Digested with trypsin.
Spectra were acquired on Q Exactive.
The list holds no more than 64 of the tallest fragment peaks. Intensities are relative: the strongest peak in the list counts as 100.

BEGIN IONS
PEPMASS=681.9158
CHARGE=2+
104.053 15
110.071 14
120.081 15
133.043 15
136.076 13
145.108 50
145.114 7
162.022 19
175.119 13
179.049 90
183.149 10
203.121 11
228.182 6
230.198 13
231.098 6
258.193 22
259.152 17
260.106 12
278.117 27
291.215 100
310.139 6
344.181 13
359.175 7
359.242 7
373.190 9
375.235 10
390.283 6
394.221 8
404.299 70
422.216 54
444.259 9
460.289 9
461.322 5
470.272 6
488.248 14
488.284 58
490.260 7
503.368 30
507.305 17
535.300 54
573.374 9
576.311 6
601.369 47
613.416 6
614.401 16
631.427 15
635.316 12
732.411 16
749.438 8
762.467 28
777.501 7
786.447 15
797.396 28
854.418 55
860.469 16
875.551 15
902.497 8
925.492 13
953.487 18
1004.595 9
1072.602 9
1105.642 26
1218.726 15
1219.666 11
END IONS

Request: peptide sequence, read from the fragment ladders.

The 2+ precursor ion, m/z 681.9158, has neutral mass 1361.817 Da.

Take water plus a proton (19.018) as the start and read the y series from the C-terminus:
y1 291.215: +272.197 = K(+144.10)
y2 404.299: +113.084 = L/I
y3 503.368: +99.069 = V
y4 631.427: +128.059 = Q
y5 762.467: +131.040 = M
y6 875.551: +113.084 = L/I
y7 1004.595: +129.044 = E
y8 1105.642: +101.047 = T
From: last y ion; to: whole peptide (MH+); difference: 257.18 = L/I with the terminal +144.10

b series, N-terminal residue first, counted from a proton (1.007):
b1 258.193: +257.186 = L/I with the terminal +144.10
b2 359.242: +101.049 = T
b3 488.284: +129.042 = E
b4 601.369: +113.085 = L/I
b5 732.411: +131.042 = M
b6 860.469: +128.058 = Q
Spacing between the final b ion and MH+ minus water: 484.34 = residues left unassigned

So the match is (itraq4)-ITELMQVLK(itraq4), and its mass works out to 1361.820 Da. The masses do not tell L from I, so that choice is not read from the ladders.

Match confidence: 99%
Peak identities: 104.05 -> imm. M | 145.11 -> intact tag | 230.20 -> a1 | 231.10 -> int. TE | 258.19 -> b1 | 260.11 -> int. MQ | 291.22 -> y1 | 344.18 -> int. TEL | 359.18 -> int. MQV | 359.24 -> b2 | 373.19 -> int. LMQ | 404.30 -> y2 | 460.29 -> a3 | 470.27 -> b3-18 | 488.28 -> b3 | 503.37 -> y3 | 573.37 -> a4 | 601.37 -> b4 | 613.42 -> y4-18 | 614.40 -> y4-17 | 631.43 -> y4 | 732.41 -> b5 | 762.47 -> y5 | 860.47 -> b6 | 875.55 -> y6 | 1004.60 -> y7 | 1105.64 -> y8